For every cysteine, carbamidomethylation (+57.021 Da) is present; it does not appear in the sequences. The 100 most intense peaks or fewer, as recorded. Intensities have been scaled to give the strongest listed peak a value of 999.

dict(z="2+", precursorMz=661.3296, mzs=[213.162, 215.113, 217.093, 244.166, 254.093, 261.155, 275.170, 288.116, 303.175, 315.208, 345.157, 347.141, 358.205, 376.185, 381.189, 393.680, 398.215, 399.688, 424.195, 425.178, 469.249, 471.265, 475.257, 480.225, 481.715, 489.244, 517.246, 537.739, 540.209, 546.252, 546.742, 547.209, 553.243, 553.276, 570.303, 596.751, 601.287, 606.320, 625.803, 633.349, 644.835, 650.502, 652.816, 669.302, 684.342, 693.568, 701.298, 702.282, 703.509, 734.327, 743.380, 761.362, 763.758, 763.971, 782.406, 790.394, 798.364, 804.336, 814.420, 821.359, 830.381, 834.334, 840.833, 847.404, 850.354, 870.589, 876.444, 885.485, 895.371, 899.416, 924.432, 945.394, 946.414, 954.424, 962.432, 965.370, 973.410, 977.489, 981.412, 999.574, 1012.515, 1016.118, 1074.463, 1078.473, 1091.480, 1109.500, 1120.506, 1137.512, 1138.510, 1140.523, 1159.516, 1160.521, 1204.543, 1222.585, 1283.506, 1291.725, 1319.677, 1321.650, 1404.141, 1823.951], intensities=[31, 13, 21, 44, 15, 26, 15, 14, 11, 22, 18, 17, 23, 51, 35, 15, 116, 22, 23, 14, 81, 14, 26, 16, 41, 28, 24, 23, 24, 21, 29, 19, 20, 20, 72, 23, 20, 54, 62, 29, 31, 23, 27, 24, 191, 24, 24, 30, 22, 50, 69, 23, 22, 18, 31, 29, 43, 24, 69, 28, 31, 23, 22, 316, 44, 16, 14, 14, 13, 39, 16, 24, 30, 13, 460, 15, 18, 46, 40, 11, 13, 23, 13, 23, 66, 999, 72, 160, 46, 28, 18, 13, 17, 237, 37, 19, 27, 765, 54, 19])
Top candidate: VIFDYNTAHNK
Certainty: 99%
Mods: none
Calculated mass: 1320.6463 Da
Matched intensity: 64%
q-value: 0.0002
Taxon: Mus musculus
Measured neutral mass: 1320.645 Da
Ions assigned:
213.162 → b2
261.155 → y2
376.185 → internal IFD
381.189 → y3-NH3
398.215 → y3
424.195 → internal NTAH
469.249 → y4
475.257 → b4
481.715 → y8^2
540.209 → internal FDYN
546.252 → y9-H2O^2
546.742 → y9-NH3^2
553.276 → y5-NH3
570.303 → y5
652.816 → parent-NH3^2
684.342 → y6
830.381 → y7-NH3
847.404 → y7
924.432 → b8
945.394 → y8-NH3
962.432 → y8
1091.480 → y9-H2O
1109.500 → y9
1222.585 → y10
1321.650 → parent

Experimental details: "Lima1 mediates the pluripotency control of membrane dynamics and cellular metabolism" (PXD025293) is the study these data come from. Organism(s): Mus musculus. Conditions of this sample: treatment: proximity-dependent biotinylation of Lima1 interactors; extract: anti-biotin antibody enrichment of biotinylated peptides. The protease used was trypsin. The spectra were recorded on timsTOF Pro. Fragment m/z values are singly charged equivalents where a charge could be assigned, and as recorded otherwise.